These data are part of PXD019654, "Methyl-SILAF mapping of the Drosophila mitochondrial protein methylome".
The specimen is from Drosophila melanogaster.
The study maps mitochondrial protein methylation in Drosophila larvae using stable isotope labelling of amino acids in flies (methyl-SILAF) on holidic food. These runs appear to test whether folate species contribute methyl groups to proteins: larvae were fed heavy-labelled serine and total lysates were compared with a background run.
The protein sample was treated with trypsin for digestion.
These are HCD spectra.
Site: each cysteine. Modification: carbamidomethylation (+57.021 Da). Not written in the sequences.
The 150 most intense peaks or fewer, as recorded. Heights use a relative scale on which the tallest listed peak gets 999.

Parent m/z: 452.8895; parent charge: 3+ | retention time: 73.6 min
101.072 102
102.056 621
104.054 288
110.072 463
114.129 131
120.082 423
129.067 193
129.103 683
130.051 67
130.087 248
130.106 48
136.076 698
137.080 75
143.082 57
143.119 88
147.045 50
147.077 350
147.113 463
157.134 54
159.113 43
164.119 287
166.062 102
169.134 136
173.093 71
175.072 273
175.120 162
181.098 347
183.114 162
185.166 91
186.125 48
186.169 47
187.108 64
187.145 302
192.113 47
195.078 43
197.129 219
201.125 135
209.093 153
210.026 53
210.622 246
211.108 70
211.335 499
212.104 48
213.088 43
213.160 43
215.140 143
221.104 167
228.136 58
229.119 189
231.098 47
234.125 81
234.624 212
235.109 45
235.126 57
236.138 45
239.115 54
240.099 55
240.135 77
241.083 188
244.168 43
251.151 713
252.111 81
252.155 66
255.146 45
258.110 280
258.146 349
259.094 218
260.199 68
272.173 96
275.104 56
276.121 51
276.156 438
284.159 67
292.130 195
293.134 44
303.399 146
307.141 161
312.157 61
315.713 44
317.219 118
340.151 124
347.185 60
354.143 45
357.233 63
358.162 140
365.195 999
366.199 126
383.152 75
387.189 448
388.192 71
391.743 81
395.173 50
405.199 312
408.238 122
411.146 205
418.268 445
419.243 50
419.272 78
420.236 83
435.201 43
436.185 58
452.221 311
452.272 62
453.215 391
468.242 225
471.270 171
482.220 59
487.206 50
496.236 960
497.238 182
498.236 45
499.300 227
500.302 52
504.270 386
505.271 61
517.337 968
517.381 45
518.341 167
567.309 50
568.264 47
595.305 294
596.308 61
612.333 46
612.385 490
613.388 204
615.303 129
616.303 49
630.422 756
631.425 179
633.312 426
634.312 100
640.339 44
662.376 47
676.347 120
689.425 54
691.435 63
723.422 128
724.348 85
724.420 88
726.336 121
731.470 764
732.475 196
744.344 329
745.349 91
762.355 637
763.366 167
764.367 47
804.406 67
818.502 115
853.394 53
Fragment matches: 147.113 [y(1) +K]; 276.156 [y(2) +E]; 405.199 [y(3) +E]; 504.270 [y(4) +V]; 633.312 [y(5) +E]; 762.355 [y(6) +E]; 251.151 [b(2) +IH]; 365.195 [b(3) +N]; 496.236 [b(4) +M]; 595.305 [b(5) +V]; 724.348 [b(6) +E]; 853.394 [b(7) +E]; 129.103 [y(1)-H2O]; 130.087 [y(1)-NH3]; 258.146 [y(2)-H2O]; 387.189 [y(3)-H2O]; 615.303 [y(5)-H2O]; 744.344 [y(6)-H2O]; 347.185 [b(3)-H2O]; 468.242 [a(4)]; 567.309 [a(5)]; 340.151 [int VEE-H2O]; 358.162 [int VEE]; 383.152 [int HNM]; 482.220 [int HNMV]; 487.206 [int EEVE]; 102.056 [imm. E]; 104.054 [imm. M]; 110.072 [imm. H]; 130.106 [y(1)-H2O M+1]; 252.155 [b(2) M+1]; 366.199 [b(3) M+1]; 388.192 [y(3)-H2O M+1]; 497.238 [b(4) M+1]; 505.271 [y(4) M+1]; 596.308 [b(5) M+1]; 616.303 [y(5)-H2O M+1]; 634.312 [y(5) M+1]; 745.349 [y(6)-H2O M+1]
Best match: IHNMVEEVEEK
Confidence in the match: confident, 99%
Molecular formula: C57H93N15O21S; Calculated mass: 1355.6391 Da; Mass error: +5.6 ppm; Explained intensity: 40%; Bonds covered: 9 of 10; Precursor neutral mass: 1355.647 Da; Order not shown by the fragments: I1-H2
Probably mixed in: SSTLVTGLK (2+, m/z 453.27): 175.072 [b(2)]; 260.199 [y(2)]; 276.121 [b(3)]; 317.219 [y(3)]; 418.268 [y(4)]; 517.337 [y(5)]; 630.422 [y(6)]; 731.470 [y(7)]; 818.502 [y(8)]